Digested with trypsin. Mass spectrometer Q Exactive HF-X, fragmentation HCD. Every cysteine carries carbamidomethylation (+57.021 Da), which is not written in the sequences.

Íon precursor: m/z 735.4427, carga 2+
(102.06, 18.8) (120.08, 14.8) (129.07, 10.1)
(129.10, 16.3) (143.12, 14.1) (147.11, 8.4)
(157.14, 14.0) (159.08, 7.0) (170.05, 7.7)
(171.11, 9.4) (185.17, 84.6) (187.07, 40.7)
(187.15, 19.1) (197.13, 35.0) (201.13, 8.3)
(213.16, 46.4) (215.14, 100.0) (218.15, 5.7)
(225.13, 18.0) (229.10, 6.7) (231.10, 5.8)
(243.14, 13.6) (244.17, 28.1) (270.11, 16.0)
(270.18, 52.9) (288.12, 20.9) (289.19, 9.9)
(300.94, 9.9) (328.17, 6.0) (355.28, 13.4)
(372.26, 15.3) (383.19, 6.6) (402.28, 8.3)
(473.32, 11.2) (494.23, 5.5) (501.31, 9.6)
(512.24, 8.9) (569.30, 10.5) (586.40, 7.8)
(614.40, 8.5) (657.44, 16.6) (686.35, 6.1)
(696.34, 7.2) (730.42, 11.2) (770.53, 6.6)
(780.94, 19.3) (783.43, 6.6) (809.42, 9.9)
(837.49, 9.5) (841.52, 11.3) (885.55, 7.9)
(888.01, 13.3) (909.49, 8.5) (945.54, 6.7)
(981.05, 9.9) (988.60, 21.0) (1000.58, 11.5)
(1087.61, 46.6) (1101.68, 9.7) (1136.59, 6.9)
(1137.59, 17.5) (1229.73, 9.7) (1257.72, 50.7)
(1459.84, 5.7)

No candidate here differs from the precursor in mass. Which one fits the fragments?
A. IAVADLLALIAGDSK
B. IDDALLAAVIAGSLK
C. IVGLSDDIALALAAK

C.

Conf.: near certain, 99%
Annotation:
m/z 129.10: y1-H2O
m/z 147.11: y1
m/z 185.17: a2
m/z 201.13: y2-NH3
m/z 213.16: b2
m/z 218.15: y2
m/z 270.18: b3
m/z 289.19: y3
m/z 402.28: y4
m/z 473.32: y5
m/z 586.40: y6
m/z 657.44: y7
m/z 770.53: y8
m/z 885.55: y9
m/z 1000.58: y10
m/z 1087.61: y11
m/z 1257.72: y13
Looks chimeric with: EIGETLTTEQIFNLLEKPK, 3+, precursor 735.08. Ions: b2 243.14, y2 244.17, y3 372.26, y4 501.31, y5 614.40, y7 841.52, y8 988.60, y9 1101.68, y10 1229.73, y12 1459.84